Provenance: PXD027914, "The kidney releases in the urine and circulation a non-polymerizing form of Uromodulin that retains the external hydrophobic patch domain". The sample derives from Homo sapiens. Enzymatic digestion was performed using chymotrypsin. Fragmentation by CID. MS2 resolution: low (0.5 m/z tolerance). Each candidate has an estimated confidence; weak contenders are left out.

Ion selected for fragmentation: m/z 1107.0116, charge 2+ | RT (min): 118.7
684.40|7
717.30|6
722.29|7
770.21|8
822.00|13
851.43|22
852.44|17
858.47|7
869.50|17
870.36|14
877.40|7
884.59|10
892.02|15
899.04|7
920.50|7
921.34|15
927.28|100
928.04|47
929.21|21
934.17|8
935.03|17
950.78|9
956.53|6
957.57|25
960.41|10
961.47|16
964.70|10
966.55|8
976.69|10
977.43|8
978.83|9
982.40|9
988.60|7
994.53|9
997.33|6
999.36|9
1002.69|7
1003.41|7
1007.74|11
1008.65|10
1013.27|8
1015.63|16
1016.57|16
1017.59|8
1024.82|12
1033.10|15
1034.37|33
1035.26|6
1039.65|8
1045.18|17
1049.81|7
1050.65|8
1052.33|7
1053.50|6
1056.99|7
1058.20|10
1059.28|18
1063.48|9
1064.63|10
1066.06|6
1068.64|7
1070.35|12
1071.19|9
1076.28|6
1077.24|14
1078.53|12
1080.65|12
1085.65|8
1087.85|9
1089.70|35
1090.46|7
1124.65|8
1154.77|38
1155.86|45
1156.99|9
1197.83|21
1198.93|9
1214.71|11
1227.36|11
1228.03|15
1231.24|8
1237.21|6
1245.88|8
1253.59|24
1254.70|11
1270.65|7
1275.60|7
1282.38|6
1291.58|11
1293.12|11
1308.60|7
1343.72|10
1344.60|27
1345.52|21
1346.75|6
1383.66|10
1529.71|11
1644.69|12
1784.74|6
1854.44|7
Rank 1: FAHSILTVSEEEWNTGETY [leaning]; FAHSILTVSEEEWN[Deamidated]TGQTY [doubtful]
The evidence is split between these peptides.
Neutral mass: 2212.009 Da
Interpreted peaks, taking the likeliest candidate: 684.40: y6 | 851.43: b8-H2O | 869.50: b8 | 956.53: b9 | 982.40: y8-NH3 | 999.36: y8 | 1085.65: b10 | 1214.71: b11 | 1343.72: b12 | 1344.60: y11 | 1345.52: y11 M+1 | 1529.71: b13 | 1784.74: b16-NH3